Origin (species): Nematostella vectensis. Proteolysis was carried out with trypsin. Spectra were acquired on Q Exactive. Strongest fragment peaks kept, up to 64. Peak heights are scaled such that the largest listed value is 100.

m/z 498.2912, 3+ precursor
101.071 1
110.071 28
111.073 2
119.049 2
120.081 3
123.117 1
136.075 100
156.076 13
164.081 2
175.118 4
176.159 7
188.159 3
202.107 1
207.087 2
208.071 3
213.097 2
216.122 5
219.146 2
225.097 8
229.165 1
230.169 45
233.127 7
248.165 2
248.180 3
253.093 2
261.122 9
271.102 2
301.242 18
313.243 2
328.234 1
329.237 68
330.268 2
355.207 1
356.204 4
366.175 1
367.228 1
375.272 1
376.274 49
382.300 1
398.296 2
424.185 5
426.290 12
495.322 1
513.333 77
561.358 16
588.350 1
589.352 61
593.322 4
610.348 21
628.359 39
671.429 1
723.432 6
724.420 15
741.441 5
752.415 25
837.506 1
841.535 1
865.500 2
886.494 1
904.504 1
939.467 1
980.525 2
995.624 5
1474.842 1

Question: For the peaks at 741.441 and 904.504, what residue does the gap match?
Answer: The two peaks differ by 163.063; this matches tyrosine (Y), residue mass 163.063.

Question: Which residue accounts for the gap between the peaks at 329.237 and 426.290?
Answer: The match is proline (P): gap 97.053, residue mass 97.053.

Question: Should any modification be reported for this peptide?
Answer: Yes, specifically a TMT 6/10/11-plex tag on the N-terminus, deamidation on N6 and a TMT 6/10/11-plex tag on K8.

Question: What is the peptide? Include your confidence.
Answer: [TMT6plex]-VPYYIN[Deamidated]HK[TMT6plex]
ID confidence: high, 99%

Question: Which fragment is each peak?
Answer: 376.274 y1 +K[TMT6plex], 513.333 y2 +H, 628.359 y3 +N[Deamidated], 741.441 y4 +I, 904.504 y5 +Y, 329.237 b1 +[TMT6plex]-V, 426.290 b2 +P, 589.352 b3 +Y, 752.415 b4 +Y, 865.500 b5 +I, 980.525 b6 +N[Deamidated], 495.322 y2-H2O, 610.348 y3-H2O, 723.432 y4-H2O, 724.420 y4-NH3, 301.242 a1, 398.296 a2, 561.358 a3, 837.506 a5, 225.097 int N[Deamidated]H-CO, 233.127 int PY-CO, 253.093 int N[Deamidated]H, 261.122 int PY, 366.175 int IN[Deamidated]H, 424.185 int PYY, 110.071 imm(H), 136.075 imm(Y), 230.169 tag ion, 111.073 imm(H) M+1

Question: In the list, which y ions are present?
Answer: y1, y2, y3, y4 and y5.

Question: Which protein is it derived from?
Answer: Dystrophin (NEMVEDRAFT_v1g105253, A7S5C8), residues 324 to 331.